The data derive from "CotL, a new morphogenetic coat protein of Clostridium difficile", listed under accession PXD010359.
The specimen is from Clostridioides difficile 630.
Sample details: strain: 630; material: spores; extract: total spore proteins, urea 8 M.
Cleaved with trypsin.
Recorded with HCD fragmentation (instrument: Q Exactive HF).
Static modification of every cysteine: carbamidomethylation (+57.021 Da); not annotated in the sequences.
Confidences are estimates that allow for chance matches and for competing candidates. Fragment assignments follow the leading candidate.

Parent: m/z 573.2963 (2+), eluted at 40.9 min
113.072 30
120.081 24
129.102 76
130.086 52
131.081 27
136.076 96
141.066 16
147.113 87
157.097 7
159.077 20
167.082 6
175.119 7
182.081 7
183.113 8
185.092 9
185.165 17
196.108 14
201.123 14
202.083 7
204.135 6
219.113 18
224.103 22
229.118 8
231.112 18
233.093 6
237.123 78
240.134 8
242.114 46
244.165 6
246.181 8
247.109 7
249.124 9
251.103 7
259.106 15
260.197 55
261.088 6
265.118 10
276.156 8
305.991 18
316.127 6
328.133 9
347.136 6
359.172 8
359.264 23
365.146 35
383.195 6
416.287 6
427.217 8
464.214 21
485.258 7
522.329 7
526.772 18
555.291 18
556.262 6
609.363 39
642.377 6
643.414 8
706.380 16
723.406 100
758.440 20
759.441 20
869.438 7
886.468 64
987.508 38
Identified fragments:
147.11: y1
260.20: y2
359.26: y3
522.33: y4
609.36: y5
723.41: y6
886.47: y7
987.51: y8
159.08: b2
129.10: y1-H2O
130.09: y1-NH3
706.38: y6-NH3
869.44: y7-NH3
485.26: y8-H2O 2+
141.07: b2-H2O
242.11: b3-H2O
131.08: a2
202.08: int NS
233.09: int SY-H2O
237.12: int TY-CO
247.11: int TY-H2O
251.10: int SY
265.12: int TY
347.14: int YNS-H2O
365.15: int YNS
464.21: int NSYV
136.08: immonium Y
Interpretation: GTTYNSYVLK
ID confidence: 0.99
Elemental formula: C52H80N12O17
Error: +1.4 ppm
Backbone bonds with an ion: 8 of 9
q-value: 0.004
Observed mass: 1144.578 Da